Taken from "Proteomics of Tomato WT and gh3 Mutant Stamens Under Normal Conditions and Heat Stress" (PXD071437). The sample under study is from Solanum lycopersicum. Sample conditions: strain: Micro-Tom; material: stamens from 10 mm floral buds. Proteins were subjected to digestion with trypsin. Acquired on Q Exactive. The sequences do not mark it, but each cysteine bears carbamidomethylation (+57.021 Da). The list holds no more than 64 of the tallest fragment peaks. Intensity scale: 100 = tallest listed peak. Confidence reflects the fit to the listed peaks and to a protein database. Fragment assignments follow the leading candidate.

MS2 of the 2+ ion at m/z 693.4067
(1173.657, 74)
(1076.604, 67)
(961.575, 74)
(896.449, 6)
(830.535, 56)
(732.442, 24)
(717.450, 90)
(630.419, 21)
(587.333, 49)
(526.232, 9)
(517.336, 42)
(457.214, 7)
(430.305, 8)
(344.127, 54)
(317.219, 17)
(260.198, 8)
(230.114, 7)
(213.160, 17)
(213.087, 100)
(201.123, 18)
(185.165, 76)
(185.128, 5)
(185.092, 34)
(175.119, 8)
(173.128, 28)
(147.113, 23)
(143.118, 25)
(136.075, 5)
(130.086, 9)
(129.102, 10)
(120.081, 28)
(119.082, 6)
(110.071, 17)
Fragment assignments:
147.113,y1
260.198,y2
317.219,y3
430.305,y4
517.336,y5
630.419,y6
717.450,y7
830.535,y8
961.575,y9
1076.604,y10
1173.657,y11
587.333,y11++
213.160,b2
129.102,y1-H2O
130.086,y1-NH3
185.165,a2
173.128,LS-CO internal
185.092,PD-CO internal
201.123,LS internal
213.087,PD internal
344.127,PDM internal
457.214,PDML internal
Proposed sequence: LVPDMLSISLGLK (99%)
Modified residues: none; Molecular formula: C63H112N14O18S; Theoretical neutral mass: 1384.8000 Da; Explained intensity: 86%; Cleavages seen: 11 of 12; Protein match: Uncharacterized protein (LOC101267219, A0A494G9I6); Organism: Solanum lycopersicum; Neutral mass: 1384.799 Da; Residues whose order the peaks leave open: L1-V2